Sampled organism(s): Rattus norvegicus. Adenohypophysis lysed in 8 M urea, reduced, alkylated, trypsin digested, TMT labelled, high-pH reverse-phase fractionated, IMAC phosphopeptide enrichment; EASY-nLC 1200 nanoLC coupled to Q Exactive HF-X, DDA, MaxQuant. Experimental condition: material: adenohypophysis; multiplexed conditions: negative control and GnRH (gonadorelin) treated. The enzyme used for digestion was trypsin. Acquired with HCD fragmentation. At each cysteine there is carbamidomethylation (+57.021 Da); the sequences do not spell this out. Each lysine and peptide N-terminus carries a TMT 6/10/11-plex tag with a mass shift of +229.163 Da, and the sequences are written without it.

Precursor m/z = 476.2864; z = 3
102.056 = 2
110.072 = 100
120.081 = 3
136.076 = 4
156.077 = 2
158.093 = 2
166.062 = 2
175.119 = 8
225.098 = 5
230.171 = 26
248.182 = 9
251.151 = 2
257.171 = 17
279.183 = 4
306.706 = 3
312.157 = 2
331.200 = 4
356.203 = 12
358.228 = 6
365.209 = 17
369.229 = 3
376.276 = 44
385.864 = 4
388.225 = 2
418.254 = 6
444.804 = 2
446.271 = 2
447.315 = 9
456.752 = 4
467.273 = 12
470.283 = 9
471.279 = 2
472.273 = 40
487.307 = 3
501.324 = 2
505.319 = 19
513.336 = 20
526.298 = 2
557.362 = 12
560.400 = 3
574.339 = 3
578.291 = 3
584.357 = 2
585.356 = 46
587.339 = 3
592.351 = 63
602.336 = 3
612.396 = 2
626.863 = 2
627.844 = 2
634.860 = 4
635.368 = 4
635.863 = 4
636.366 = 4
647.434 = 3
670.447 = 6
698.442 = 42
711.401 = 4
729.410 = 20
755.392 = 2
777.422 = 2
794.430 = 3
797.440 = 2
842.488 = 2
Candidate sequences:
#1 QNLLHSEK, probability 99%
Bond coverage: 7 of 7
Precursor neutral mass: 1425.837 Da
Order taken from the database: none
Peak annotations: 376.276 (y1), 505.319 (y2), 592.351 (y3), 729.410 (y4), 365.209 (y4++), 842.488 (y5), 358.228 (b1), 472.273 (b2), 585.356 (b3), 698.442 (b4), 418.254 (b5++), 487.307 (y2-H2O), 574.339 (y3-H2O), 711.401 (y4-H2O), 356.203 (y4-H2O++), 557.362 (a3), 670.447 (a4), 470.283 (p-H2O+++), 225.098 (HS internal), 251.151 (LH internal), 102.056 (immonium E), 110.072 (immonium H), 230.171 (intact tag)